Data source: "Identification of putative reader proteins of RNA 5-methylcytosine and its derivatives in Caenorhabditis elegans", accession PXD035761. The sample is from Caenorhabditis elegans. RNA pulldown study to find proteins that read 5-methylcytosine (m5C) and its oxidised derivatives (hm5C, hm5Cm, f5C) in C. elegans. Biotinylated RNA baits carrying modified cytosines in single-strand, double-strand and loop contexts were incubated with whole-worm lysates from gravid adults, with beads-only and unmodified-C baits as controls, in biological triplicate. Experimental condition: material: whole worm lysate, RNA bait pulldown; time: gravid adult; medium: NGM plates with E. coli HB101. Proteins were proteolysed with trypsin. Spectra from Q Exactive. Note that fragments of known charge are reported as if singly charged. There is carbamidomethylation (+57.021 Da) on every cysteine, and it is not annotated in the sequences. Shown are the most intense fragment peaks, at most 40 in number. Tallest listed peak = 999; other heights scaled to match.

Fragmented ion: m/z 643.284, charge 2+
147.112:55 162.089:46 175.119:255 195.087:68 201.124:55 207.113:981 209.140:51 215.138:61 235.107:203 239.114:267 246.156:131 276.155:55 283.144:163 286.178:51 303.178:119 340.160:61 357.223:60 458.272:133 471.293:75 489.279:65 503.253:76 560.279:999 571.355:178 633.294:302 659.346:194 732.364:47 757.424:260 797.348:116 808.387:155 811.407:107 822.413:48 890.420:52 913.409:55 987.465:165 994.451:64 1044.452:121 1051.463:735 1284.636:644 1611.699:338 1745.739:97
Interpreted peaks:
147.11  y1 +K
276.16  y2 +E
994.45  y8
1051.46  y9 +G
235.11  b2 +SF
987.47  y9-CH4SO
207.11  a2
Top candidate: SFGN[+0.9840]DEM[+15.9949]LVEK [possible]
Precursor neutral mass: 1284.553 Da